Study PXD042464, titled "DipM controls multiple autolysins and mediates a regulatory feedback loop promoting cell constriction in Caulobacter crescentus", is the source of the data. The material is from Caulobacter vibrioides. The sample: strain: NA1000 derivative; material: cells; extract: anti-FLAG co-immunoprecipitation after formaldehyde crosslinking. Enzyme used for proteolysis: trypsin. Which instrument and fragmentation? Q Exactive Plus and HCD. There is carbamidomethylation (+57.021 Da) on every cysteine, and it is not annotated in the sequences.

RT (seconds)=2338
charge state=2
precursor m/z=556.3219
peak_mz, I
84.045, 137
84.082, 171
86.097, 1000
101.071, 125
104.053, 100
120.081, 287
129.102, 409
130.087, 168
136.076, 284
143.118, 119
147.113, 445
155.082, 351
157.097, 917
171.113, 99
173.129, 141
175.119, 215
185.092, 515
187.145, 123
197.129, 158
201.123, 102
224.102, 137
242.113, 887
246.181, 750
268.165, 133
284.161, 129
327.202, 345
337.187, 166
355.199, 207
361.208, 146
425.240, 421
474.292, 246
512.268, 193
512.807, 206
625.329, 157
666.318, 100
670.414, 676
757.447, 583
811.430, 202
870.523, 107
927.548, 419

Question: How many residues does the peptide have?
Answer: It contains 11 residues.

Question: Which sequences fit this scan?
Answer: {"SPGLSPVLDVK": "99%"}

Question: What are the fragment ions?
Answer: 84.082 is immonium K-NH3, 86.097 is immonium L/I, 129.102 is y_1-H2O, 130.087 is y_1-NH3, 143.118 is GL-CO internal, 147.113 is y_1, 155.082 is PG internal, 157.097 is a_2, 171.113 is GL internal, 173.129 is LS-CO internal, 185.092 is b_2, 197.129 is PV internal, 201.123 is LS internal, 224.102 is b_3-H2O, 242.113 is b_3, 246.181 is y_2, 268.165 is PGL internal, 284.161 is SPV internal, 327.202 is a_4, 337.187 is b_4-H2O, 355.199 is b_4, 361.208 is y_3, 425.240 is PVLD internal, 474.292 is y_4, 512.807 is y_10²⁺, 670.414 is y_6, 757.447 is y_7, 870.523 is y_8, 927.548 is y_9

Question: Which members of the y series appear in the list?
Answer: y1, y2, y3, y4, y6, y7, y8, y9 and y10.

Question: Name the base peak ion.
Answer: m/z: 86.097 | Ion: immonium L/I | Description: the immonium ion of leucine or isoleucine

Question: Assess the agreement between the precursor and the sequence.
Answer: m/z (calc) = 556.3215; error = +0.7 ppm.

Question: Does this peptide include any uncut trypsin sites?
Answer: There are none.